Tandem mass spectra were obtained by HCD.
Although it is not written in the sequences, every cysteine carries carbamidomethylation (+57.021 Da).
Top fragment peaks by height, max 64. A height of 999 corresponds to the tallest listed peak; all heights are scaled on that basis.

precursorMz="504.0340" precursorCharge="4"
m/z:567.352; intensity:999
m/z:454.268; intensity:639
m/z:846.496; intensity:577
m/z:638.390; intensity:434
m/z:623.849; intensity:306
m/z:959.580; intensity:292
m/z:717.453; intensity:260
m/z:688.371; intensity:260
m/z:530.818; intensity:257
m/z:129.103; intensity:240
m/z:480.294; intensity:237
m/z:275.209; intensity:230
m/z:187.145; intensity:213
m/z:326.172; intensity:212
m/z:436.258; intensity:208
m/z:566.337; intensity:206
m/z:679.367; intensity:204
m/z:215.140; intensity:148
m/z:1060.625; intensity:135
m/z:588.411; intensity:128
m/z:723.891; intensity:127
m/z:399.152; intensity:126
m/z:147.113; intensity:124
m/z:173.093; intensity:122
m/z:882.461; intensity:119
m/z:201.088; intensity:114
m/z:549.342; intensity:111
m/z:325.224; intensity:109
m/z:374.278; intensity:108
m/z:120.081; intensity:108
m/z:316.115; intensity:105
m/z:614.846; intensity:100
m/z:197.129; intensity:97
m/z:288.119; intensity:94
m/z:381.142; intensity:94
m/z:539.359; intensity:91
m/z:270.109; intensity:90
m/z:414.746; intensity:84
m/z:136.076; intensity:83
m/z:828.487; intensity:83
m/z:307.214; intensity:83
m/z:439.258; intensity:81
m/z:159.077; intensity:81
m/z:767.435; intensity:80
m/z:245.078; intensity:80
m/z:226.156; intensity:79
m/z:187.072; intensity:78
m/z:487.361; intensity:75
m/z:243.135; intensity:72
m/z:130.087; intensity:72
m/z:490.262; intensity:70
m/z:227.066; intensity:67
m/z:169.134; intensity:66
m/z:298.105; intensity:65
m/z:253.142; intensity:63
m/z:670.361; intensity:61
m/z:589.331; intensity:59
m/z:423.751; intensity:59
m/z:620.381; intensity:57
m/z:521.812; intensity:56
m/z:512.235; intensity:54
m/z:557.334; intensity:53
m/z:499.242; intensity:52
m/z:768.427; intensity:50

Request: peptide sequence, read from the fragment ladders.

Neutral mass 2012.107 Da (precursor m/z 504.0340, 4+).

y ions read from the C-terminal end; the starting point is water plus a proton (19.018):
y1 147.113: +128.095 = K
y2 275.209: +128.096 = K
y3 374.278: +99.069 = V
y4 487.361: +113.083 = L/I
y5 588.411: +101.050 = T
y6 717.453: +129.042 = E
y7 846.496: +129.043 = E
y8 959.580: +113.084 = L/I
y9 1060.625: +101.045 = T
Subtract the last y ion from the whole peptide (MH+): 952.49 = a stretch that the mass alone does not identify

b series read N-terminus first; origin at a proton (1.007):
b2 226.156: +225.149 = possibly K + P
b3 325.224: +99.068 = V
b4 454.268: +129.044 = E
b5 567.352: +113.084 = L/I
b6 638.390: +71.038 = A
b7 767.435: +129.045 = E
b8 882.461: +115.026 = D

Given the precursor mass, the b ion at 882.461 and the y ion at 1060.625 break bonds that are 71.04 apart: A

What the steps support is <225.149>VELAEDATLEETLVKK; they leave the rest open. L is written for L/I.

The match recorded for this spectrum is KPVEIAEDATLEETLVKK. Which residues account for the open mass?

- KP: calculated 225.148, observed 225.149
Its calculated mass is 2012.104 Da, and the precursor gives 2012.107.

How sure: secure
Fragment assignments: 129.103 y1-18; 130.087 y1-17; 147.113 y1; 159.077 DA-28 internal; 169.134 PV-28 internal; 173.093 AT internal; 187.072 DA internal; 187.145 TL-28 internal; 197.129 PV internal; 201.088 AE internal; 215.140 TL internal; 226.156 b2; 227.066 ED-18 internal; 243.135 EI internal; 245.078 ED internal; 270.109 DAT-18 internal; 275.209 y2; 288.119 DAT internal; 298.105 AED-18 internal; 307.214 b3-18; 316.115 AED internal; 325.224 b3; 326.172 PVE internal; 374.278 y3; 414.746 y7-18^2; 423.751 y7^2; 436.258 b4-18; 439.258 PVEI internal; 454.268 b4; 480.294 y8^2; 487.361 y4; 521.812 y9-18^2; 530.818 y9^2; 539.359 a5; 549.342 b5-18; 557.334 y10-18^2; 566.337 y10^2; 567.352 b5; 588.411 y5; 614.846 y11-18^2; 620.381 b6-18; 623.849 y11^2; 638.390 b6; 679.367 y12-18^2; 688.371 y12^2; 717.453 y6; 723.891 y13^2; 767.435 b7; 828.487 y7-18; 846.496 y7; 882.461 b8; 959.580 y8; 1060.625 y9